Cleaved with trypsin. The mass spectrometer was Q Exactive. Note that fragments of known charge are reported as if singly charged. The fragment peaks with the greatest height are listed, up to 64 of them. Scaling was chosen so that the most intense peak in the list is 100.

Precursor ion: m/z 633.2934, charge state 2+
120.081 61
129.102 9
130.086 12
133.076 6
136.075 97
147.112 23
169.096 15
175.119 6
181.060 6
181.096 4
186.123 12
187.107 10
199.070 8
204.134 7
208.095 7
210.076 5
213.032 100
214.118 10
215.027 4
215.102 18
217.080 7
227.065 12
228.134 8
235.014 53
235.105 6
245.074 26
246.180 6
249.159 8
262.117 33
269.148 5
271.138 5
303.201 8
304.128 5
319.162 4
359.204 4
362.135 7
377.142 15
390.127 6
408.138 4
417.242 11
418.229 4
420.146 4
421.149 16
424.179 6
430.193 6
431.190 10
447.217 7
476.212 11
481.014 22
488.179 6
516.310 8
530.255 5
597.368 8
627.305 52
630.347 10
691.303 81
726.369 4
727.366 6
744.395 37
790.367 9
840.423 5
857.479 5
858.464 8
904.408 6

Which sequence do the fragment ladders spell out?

Converting the precursor at m/z 633.2934 (2+) to neutral mass gives 1264.572 Da.

y-ion series, C-terminus onward, starting at 19.018 (water plus a proton):
y1 147.112: +128.094 = K
y2 204.134: +57.022 = G
y3 319.162: +115.028 = D
y4 447.217: +128.055 = Q
y6 691.303: +244.086 = a mass that would fit D + E, or M(+15.99) + P
y7 790.367: +99.064 = V
y8 904.408: +114.041 = N
Gap from the last y ion to MH+: 361.17 = a stretch of undetermined residues

Reading the b ions from the N-terminus, with a proton (1.007) as the start:
b2 215.102: +214.095 = a mass that would fit D + V
b4 476.212: +261.110 = a mass that would fit F + N

Given the precursor mass, the b ion at 215.102 and the y ion at 904.408 break bonds that are 147.08 apart: F

Putting the steps together: {214.095}FNV{244.086}QDGK. This is not a full sequence.

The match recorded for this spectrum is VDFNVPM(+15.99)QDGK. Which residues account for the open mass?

The gap of 214.095 is VD, calculated 214.095.
The gap of 244.086 is PM(+15.99), calculated 244.088.
Whole peptide: calculated 1264.576 Da, measured 1264.572.

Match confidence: very strong
Ions assigned: immonium F (120.081), y1-H2O (129.102), y1-NH3 (130.086), y1 (147.112), y2-H2O (186.123), a2 (187.107), y2 (204.134), b2 (215.102), y3 (319.162), int(DFN) (377.142), y4-NH3 (430.193), y4 (447.217), b4 (476.212), int(PM(+15.99)QD) (488.179), y5-CH4SO (530.255), y6-CH4SO (627.305), y6 (691.303), y7-CH4SO (726.369), y7 (790.367), y8 (904.408)